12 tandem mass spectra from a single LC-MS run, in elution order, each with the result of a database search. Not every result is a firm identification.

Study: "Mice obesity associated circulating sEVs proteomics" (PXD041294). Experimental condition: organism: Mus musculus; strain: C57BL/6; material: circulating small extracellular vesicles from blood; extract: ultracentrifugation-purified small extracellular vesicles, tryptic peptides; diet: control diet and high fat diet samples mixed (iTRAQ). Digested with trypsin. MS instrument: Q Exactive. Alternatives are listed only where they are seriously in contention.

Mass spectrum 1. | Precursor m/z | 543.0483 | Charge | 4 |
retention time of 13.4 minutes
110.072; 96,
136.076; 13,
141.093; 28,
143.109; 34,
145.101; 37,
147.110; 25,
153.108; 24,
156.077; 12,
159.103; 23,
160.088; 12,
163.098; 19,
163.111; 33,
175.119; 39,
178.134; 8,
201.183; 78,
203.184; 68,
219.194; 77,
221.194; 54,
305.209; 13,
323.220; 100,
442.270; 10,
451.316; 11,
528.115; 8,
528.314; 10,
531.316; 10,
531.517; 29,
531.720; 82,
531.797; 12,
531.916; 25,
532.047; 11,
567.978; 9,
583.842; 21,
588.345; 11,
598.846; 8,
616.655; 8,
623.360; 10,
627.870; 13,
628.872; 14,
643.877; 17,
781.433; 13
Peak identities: no ion series assigned
Leading candidate: no peptide assigned
Measured neutral mass: 2168.164 Da

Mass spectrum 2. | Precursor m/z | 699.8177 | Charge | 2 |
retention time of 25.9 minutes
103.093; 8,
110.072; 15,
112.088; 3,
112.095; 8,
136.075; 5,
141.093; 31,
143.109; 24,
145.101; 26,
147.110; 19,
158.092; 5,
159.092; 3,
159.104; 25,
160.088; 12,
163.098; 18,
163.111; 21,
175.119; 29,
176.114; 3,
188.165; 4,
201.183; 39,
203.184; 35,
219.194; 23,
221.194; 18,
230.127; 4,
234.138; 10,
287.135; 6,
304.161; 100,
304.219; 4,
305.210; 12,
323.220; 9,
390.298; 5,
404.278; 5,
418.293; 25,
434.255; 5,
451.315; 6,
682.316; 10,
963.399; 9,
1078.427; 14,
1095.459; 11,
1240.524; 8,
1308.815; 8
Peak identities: no ion series assigned
Leading candidate: no peptide assigned
Measured neutral mass: 1397.621 Da

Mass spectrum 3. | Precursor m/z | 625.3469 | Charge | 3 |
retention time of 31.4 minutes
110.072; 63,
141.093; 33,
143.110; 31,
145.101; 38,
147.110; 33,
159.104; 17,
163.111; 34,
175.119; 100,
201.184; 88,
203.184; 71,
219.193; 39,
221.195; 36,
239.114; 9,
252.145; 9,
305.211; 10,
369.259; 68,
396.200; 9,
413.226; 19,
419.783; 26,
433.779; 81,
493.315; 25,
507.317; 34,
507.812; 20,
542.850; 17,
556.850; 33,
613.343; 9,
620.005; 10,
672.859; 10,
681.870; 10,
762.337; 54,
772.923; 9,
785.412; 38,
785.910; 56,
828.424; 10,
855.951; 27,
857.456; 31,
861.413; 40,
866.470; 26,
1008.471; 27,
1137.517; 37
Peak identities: 110.07 = immonium H, 175.12 = y(1), 239.11 = TH internal, 305.21 = whole tag, 369.26 = b(1) 2+, 396.20 = y(3)-NH3, 413.23 = y(3), 433.78 = b(2) 2+, 507.32 = b(3) 2+, 556.85 = b(4) 2+, 613.34 = y(5), 672.86 = b(6)-H2O 2+, 681.87 = b(6) 2+, 762.34 = y(6), 772.92 = b(8)-H2O 2+, 861.41 = y(7), 1008.47 = y(8), 1137.52 = y(9)
Leading candidate: [+304.2054]-K[+304.2054]EFVC[+45.9877]TVTHR [very likely]
Measured neutral mass: 1873.019 Da

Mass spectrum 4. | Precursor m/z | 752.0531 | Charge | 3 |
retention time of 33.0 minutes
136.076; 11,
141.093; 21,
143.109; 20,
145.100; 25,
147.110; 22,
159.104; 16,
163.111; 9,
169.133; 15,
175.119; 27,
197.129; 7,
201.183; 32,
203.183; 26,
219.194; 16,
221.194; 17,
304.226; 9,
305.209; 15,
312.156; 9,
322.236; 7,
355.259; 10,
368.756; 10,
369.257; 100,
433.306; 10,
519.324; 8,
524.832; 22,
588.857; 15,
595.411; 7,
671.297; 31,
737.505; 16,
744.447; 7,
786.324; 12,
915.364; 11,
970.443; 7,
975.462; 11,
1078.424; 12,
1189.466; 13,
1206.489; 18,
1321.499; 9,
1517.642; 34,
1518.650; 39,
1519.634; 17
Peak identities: 136.08 = immonium Y, 169.13 = PV-CO internal, 175.12 = y(1), 197.13 = PV internal, 305.21 = whole tag, 312.16 = PVD internal, 369.26 = b(1) 2+, 524.83 = b(4) 2+, 588.86 = b(5) 2+, 671.30 = y(5), 737.51 = b(1), 786.32 = y(6), 915.36 = y(7), 1078.42 = y(8), 1189.47 = y(9)-NH3, 1206.49 = y(9), 1321.50 = y(10), 1517.64 = y(12), 1518.65 = y(12) M+1
Leading candidate: [+304.2054]-K[+304.2054]PVDQYEDC[+45.9877]YLAR [very likely]
Measured neutral mass: 2253.137 Da

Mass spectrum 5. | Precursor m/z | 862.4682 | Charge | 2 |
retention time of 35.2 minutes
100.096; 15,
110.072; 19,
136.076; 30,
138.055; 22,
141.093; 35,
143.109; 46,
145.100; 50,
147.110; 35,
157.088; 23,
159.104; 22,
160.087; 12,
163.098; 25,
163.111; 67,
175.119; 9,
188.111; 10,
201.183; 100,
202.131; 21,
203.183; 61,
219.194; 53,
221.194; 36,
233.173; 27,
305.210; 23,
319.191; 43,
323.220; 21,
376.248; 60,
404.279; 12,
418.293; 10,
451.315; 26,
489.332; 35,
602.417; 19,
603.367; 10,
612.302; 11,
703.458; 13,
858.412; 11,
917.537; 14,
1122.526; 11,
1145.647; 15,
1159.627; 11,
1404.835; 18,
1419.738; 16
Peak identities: 136.08 = immonium Y, 305.21 = whole tag, 376.25 = b(1), 451.32 = y(1), 489.33 = b(2), 602.42 = b(3), 703.46 = b(4), 858.41 = y(5), 1122.53 = y(7)
Leading candidate: [+304.2054]-ALLTYGSC[+45.9877]NK[+304.2054] [very likely]
Measured neutral mass: 1722.922 Da

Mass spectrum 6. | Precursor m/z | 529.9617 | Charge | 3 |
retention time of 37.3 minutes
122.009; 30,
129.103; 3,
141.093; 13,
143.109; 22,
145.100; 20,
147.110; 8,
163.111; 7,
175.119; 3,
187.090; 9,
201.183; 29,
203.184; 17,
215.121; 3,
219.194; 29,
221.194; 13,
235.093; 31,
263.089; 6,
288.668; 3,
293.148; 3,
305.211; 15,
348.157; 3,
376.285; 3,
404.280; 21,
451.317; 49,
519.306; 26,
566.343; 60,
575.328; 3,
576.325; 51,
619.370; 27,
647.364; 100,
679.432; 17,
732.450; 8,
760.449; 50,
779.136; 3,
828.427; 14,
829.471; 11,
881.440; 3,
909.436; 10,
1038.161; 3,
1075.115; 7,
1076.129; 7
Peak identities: 235.09 = LC[+45.9877]-CO internal, 263.09 = LC[+45.9877] internal, 305.21 = whole tag, 376.29 = a(1), 404.28 = b(1), 451.32 = y(1), 519.31 = b(2), 566.34 = y(2), 576.33 = b(3), 619.37 = a(4), 647.36 = b(4), 679.43 = y(3), 732.45 = a(5), 760.45 = b(5), 828.43 = y(4), 909.44 = b(6)
Leading candidate: [+304.2054]-VDGALC[+45.9877]LDK[+304.2054] [very likely]
Measured neutral mass: 1586.863 Da

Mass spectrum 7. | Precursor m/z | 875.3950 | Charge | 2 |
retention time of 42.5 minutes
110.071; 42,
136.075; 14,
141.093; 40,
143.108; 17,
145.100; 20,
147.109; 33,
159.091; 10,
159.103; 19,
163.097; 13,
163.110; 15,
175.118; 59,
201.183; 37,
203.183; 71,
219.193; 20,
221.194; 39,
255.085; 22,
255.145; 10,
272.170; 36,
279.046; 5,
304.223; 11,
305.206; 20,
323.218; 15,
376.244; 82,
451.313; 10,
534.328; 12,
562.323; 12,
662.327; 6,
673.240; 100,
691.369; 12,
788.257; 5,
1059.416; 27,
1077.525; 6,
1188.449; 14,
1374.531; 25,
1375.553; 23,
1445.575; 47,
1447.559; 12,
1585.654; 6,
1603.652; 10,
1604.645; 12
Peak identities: 136.08 = immonium Y, 159.09 = immonium W, 175.12 = y(1), 376.24 = b(1), 534.33 = a(2), 562.32 = b(2), 673.24 = y(5), 691.37 = b(3), 788.26 = y(6), 1059.42 = y(9), 1077.53 = b(7), 1188.45 = y(10), 1374.53 = y(11)
Leading candidate: [+304.2054]-AWEGTLDGYC[+45.9877]ER [very likely]
Measured neutral mass: 1748.775 Da

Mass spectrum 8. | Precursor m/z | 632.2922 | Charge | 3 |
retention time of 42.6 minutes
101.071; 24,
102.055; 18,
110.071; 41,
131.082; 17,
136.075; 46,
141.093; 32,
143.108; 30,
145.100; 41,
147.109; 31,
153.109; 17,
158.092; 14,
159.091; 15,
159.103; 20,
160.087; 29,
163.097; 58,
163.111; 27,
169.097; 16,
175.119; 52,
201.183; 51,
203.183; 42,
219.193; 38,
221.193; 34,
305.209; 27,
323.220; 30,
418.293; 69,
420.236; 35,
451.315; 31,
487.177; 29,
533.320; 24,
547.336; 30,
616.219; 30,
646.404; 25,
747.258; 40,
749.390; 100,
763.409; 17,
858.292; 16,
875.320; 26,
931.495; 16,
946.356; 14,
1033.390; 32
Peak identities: 101.07 = immonium Q, 102.06 = immonium E, 136.08 = immonium Y, 158.09 = y(1)-NH3, 175.12 = y(1), 305.21 = whole tag, 418.29 = b(1), 487.18 = y(3), 547.34 = b(2), 616.22 = y(4), 747.26 = y(5), 749.39 = b(4), 858.29 = y(6)-NH3, 875.32 = y(6), 931.50 = b(6)-H2O, 946.36 = y(7), 1033.39 = y(8)
Leading candidate: [+304.2054]-LESDISAQMEYC[+45.9877]R [very likely]
Measured neutral mass: 1893.855 Da

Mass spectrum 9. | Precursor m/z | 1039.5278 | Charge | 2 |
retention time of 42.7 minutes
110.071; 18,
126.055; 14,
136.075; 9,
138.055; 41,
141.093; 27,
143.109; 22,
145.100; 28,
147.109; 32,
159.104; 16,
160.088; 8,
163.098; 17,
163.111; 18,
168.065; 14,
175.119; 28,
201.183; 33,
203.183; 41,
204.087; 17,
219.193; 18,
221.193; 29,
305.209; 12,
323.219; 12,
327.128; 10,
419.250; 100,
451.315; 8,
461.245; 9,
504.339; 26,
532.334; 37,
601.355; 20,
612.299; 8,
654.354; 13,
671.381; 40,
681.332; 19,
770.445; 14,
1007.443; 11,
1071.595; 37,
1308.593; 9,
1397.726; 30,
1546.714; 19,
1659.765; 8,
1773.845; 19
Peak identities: 175.12 = y(1), 305.21 = whole tag, 327.13 = PND internal, 419.25 = b(1), 461.25 = y(4), 504.34 = a(2), 532.33 = b(2), 654.35 = y(6)-NH3, 671.38 = y(6), 681.33 = b(3), 770.45 = y(7), 1007.44 = b(6), 1071.60 = y(10), 1308.59 = b(9), 1397.73 = y(13), 1546.71 = y(14), 1659.77 = y(15)
Leading candidate: [+304.2054]-NIC[+45.9877]PNDMAVVPITANR [very likely]
Measured neutral mass: 2077.041 Da

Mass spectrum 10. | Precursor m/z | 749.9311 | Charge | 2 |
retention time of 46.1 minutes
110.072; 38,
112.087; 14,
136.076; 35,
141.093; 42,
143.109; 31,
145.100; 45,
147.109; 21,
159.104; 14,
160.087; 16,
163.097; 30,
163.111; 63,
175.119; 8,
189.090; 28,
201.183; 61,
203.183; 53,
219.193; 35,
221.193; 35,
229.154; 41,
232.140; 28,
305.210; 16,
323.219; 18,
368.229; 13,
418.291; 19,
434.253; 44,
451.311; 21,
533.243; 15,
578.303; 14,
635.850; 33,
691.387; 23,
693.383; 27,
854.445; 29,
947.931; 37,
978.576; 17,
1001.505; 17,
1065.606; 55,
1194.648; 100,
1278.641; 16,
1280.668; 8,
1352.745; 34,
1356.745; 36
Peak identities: 305.21 = whole tag, 434.25 = b(1), 451.31 = y(1), 691.39 = b(4), 978.58 = y(6), 1065.61 = y(7)
Leading candidate: (itraq8)-ESLGELDK(itraq8) [toss-up]
Measured neutral mass: 1497.848 Da

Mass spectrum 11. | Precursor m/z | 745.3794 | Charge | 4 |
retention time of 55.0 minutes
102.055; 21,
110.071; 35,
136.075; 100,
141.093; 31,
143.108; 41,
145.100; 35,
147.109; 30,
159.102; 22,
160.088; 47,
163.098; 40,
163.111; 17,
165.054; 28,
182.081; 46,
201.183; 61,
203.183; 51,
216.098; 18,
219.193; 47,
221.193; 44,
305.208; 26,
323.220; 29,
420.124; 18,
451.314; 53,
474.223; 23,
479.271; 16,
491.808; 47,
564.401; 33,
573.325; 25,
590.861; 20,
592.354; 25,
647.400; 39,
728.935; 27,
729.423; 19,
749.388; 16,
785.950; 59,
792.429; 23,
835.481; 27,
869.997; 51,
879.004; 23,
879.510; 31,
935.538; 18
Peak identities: 136.08 = immonium Y, 182.08 = y(1), 216.10 = TGG internal, 491.81 = b(4) 2+, 590.86 = b(6) 2+, 647.40 = b(7) 2+, 728.94 = b(8) 2+, 785.95 = b(9) 2+, 835.48 = b(10) 2+, 870.00 = b(11)-H2O 2+, 879.00 = b(11) 2+, 879.51 = b(11) 2+ M+1, 935.54 = b(12) 2+
Leading candidate: [+304.2054]-STGK[+304.2054]PTLYNVSLIM[+15.9949]SDTGGTC[+45.9877]Y [very likely]
Measured neutral mass: 2977.488 Da

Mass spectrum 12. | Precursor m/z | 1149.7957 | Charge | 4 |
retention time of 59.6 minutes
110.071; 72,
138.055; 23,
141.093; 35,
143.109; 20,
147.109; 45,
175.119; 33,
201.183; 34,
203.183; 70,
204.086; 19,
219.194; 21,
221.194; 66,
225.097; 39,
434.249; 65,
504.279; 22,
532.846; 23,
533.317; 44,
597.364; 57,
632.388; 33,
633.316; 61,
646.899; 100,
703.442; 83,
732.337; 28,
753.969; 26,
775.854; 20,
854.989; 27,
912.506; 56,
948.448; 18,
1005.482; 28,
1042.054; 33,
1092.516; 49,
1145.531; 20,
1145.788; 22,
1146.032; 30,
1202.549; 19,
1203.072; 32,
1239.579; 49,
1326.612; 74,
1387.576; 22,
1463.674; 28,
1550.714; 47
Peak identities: 110.07 = immonium H, 175.12 = y(1), 225.10 = SH internal, 434.25 = b(1), 504.28 = y(4), 532.85 = b(4) 2+, 533.32 = b(2), 597.36 = b(5) 2+, 632.39 = b(3), 633.32 = y(5), 646.90 = b(6) 2+, 703.44 = b(7) 2+, 732.34 = y(13) 2+, 753.97 = b(8) 2+, 775.85 = y(14) 2+, 854.99 = b(10) 2+, 912.51 = b(11) 2+, 948.45 = y(8), 1005.48 = y(9), 1042.05 = b(14) 2+, 1092.52 = y(10), 1145.53 = parent-NH3 4+, 1145.79 = parent-NH3 4+ M+1, 1146.03 = y(21)-NH3 2+, 1202.55 = b(17) 2+, 1239.58 = y(11), 1326.61 = y(12), 1463.67 = y(13), 1550.71 = y(14)
Leading candidate: [+304.2054]-EVVK[+304.2054]EVITSDDGSDC[+45.9877]GDATELDISHSFSGSLDELSER [very likely]
Measured neutral mass: 4595.154 Da